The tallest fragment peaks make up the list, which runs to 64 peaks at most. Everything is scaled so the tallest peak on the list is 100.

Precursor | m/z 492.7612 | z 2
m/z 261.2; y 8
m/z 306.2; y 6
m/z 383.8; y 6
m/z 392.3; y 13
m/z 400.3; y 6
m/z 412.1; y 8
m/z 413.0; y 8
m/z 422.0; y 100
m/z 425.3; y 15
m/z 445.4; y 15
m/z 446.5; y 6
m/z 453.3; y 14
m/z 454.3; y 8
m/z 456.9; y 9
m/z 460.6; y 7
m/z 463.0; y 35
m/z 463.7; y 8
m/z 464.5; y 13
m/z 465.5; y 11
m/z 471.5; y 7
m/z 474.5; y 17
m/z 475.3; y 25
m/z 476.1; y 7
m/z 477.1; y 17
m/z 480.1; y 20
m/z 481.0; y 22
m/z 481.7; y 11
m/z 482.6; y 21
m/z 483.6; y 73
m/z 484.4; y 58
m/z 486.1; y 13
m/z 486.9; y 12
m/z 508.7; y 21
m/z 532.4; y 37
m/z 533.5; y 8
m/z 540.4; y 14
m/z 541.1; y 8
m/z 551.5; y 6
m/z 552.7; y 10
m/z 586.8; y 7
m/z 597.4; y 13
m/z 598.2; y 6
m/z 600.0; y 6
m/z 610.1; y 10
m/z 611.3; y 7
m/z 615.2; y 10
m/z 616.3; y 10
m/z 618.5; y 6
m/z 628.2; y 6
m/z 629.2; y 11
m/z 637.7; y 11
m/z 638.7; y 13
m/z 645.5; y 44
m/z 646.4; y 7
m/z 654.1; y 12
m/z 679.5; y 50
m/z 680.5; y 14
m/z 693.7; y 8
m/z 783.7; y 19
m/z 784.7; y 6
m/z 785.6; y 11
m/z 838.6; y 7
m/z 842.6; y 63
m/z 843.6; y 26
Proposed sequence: AAYFSGLQK [99%]
PTMs: none
Molecular formula: C46H69N11O13
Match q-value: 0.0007
Neutral mass: 983.508 Da
Residues the ladder does not order: L7-Q8
Interpreted peaks: b3 at 306.2, y7++ at 422.0, a4 at 425.3, y4 at 445.4, y4 isotope at 446.5, b4 at 453.3, p-H2O++ at 483.6, y5 at 532.4, y5 isotope at 533.5, b5 at 540.4, b6 at 597.4, b6 isotope at 598.2, y6 at 679.5, y6 isotope at 680.5, b8 at 838.6, y7 at 842.6, y7 isotope at 843.6

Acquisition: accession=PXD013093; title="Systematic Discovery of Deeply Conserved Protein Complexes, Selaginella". Taxonomy: Selaginella moellendorffii. Experimental condition: run type: fraction series; material: green tissue; extract: native protein extract, size exclusion chromatography; fraction: SEC fraction 12. Proteins were proteolysed with trypsin. The data come from Orbitrap Fusion Lumos. Fragment tolerance: 0.5 m/z.